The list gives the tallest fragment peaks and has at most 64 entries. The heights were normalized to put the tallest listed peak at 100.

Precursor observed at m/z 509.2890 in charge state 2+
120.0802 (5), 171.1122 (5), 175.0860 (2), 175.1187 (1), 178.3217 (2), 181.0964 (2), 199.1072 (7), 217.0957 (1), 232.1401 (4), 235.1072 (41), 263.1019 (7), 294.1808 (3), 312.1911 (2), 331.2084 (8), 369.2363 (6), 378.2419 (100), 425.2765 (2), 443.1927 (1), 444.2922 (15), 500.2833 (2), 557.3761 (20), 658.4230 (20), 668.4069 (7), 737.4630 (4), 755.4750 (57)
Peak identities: y1 +R at 175.1187 | y2 +G at 232.1401 | y3 +V at 331.2084 | y4 +L at 444.2922 | y5 +L at 557.3761 | y6 +T at 658.4230 | y7 +P at 755.4750 | y7++ at 378.2419 | b2 +DF at 263.1019 | y7-H2O at 737.4630 | y7-H2O++ at 369.2363 | b4-H2O at 443.1927 | a2 at 235.1072 | parent-H2O++ at 500.2833 | internal PT-CO at 171.1122 | internal PT-H2O at 181.0964 | internal PT at 199.1072 | internal PTL-H2O at 294.1808 | internal PTL at 312.1911 | internal PTLL at 425.2765 | imm. F at 120.0802
Peptide call: DFPTLLVGR
Conf.: high, 99%
Precursor error: -2.0 ppm
Backbone bonds with an ion: 7 of 8
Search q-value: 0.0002
Measured neutral mass: 1016.563 Da

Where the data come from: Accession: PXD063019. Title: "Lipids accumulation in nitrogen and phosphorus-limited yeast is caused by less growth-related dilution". The study's record names Yarrowia lipolytica and Rhodotorula toruloides. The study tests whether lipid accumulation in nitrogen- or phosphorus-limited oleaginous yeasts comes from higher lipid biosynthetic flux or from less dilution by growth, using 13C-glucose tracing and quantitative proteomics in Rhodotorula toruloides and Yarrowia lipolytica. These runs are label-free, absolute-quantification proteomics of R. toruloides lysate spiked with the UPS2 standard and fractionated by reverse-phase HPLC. Sample conditions: strain: IFO0880; material: cells; method: label-free data-dependent acquisition, Orbitrap Fusion Lumos. Protein digestion was performed with trypsin. Peptide fragmentation: HCD.